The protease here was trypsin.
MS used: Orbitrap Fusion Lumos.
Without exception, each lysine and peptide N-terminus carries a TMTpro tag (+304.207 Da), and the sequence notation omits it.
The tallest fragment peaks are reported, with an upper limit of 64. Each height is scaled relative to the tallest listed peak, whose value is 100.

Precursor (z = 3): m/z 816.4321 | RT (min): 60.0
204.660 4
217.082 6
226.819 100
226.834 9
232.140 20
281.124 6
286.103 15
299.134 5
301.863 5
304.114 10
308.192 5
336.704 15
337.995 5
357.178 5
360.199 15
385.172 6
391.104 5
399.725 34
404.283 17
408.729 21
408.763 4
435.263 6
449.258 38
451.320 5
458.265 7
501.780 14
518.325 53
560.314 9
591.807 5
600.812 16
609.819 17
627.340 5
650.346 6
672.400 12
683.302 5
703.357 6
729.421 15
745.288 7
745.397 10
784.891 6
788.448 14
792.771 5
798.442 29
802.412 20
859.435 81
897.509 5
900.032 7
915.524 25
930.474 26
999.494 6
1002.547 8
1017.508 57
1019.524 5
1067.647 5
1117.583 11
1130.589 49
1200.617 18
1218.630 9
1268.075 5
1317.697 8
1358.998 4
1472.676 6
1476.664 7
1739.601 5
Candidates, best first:
#1 VNPGGSVSDTVISAGGGQSLQGR | 99%
Mods: only the fixed ones
Elemental formula: C95[13C]7H172N30[15N]2O37
Monoisotopic mass: 2446.2737 Da
Precursor error: +0.3 ppm
Explained intensity: 56%
Backbone bonds with an ion: 17 of 22
Neutral mass: 2446.274 Da
Peaks accounted for:
  217.082 DT internal
  232.140 y2
  286.103 SDT-H2O internal
  299.134 PGGS internal
  304.114 SDT internal
  360.199 y3
  404.283 b1
  518.325 b2
  560.314 y5
  672.400 b4
  729.421 b5
  745.397 y7
  798.442 b6-H2O
  802.412 y8
  859.435 y9
  897.509 b7-H2O
  915.524 b7
  930.474 y10
  999.494 y11-H2O
  1002.547 b8
  1017.508 y11
  1117.583 b9
  1130.589 y12
  1200.617 b10-H2O
  1218.630 b10
  1317.697 b11